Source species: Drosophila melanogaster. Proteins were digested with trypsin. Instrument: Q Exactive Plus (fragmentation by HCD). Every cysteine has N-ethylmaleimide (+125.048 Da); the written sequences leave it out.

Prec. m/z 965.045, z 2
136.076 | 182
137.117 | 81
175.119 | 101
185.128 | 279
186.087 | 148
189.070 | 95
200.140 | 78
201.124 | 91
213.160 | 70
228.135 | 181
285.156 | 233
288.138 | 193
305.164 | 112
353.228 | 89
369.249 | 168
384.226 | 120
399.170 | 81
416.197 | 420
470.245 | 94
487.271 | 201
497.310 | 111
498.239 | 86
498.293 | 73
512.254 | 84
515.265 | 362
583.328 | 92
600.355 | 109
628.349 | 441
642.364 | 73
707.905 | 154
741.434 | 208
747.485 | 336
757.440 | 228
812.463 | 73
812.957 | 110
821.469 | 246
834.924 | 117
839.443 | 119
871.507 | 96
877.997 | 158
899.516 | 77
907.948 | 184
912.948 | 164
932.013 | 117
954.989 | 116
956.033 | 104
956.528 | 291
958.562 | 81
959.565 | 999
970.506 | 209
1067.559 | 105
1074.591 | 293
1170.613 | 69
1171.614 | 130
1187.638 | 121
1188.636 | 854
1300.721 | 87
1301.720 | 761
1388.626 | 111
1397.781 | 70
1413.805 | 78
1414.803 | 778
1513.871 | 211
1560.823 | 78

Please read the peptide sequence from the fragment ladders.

Neutral mass 1928.075 Da (precursor m/z 965.045, 2+).

y series, read from the C-terminus, beginning at water plus a proton (19.018):
y1 185.128: +166.110 = R(+10.01)
y3 369.249: +184.121 = tentatively A + L/I, order unknown
y4 498.293: +129.044 = E
y ion 747.485: +249.192 = an open gap
y ion 959.565: +212.080 = tentatively D + P, order unknown
y ion 1074.591: +115.026 = D
y ion 1188.636: +114.045 = N
y ion 1301.720: +113.084 = L/I
y ion 1414.803: +113.083 = L/I
y ion 1513.871: +99.068 = V
Intact peptide (MH+) less the final y ion: 415.21 = an open gap

b-ion series, N-terminus onward, starting at 1.007 (a proton):
b2 189.070: +188.063 = tentatively G + M, or S + T, order unknown
b3 288.138: +99.068 = V
b4 416.197: +128.059 = Q
b5 515.265: +99.068 = V
b6 628.349: +113.084 = L/I
b7 741.434: +113.085 = L/I
b9 970.506: +229.072 = tentatively D + N, order unknown
b10 1067.559: +97.053 = P
b ion 1560.823: +493.264 = an open gap
Interval from the last b ion to the full peptide (MH+ less H2O): 350.25 = an open gap

b 1067.559 plus y 747.485 differs from the neutral mass plus two protons by 115.05 = D

These steps get as far as <gap 188.063>VQVLLNDPD<gap 249.192>E<gap 184.121>R(+10.01), leaving the gaps open. Any L could be I.

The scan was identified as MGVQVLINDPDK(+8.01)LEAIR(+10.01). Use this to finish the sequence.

MG weighs 188.062, for the gap of 188.063.
K(+8.01)L weighs 249.193, for the gap of 249.192.
AI weighs 184.121, for the gap of 184.121.
The peptide's calculated mass is 1928.052 Da.

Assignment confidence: 90%
Interpreted peaks: 185.13 [y1+], 369.25 [y3+], 498.29 [y4+], 747.49 [y6+], 959.57 [y8+], 1074.59 [y9+], 1188.64 [y10+], 1301.72 [y11+], 1414.80 [y12+], 707.91 [y12++], 1513.87 [y13+], 757.44 [y13++], 821.47 [y14++], 899.52 [y16++], 189.07 [b2+], 288.14 [b3+], 416.20 [b4+], 515.27 [b5+], 628.35 [b6+], 741.43 [b7+], 970.51 [b9+], 1067.56 [b10+], 1560.82 [b14+], 1171.61 [y10-NH3+], 642.36 [y11-H2O++], 1397.78 [y12-NH3+], 812.46 [y14-H2O++], 812.96 [y14-NH3++], 399.17 [b4-NH3+], 498.24 [b5-NH3+], 487.27 [a5+], 600.36 [a6+], 956.03 [p-H2O++], 956.53 [p-NH3++], 200.14 [internal VQ-CO], 213.16 [internal VL], 228.14 [internal VQ], 285.16 [internal GVQ], 384.23 [internal GVQV]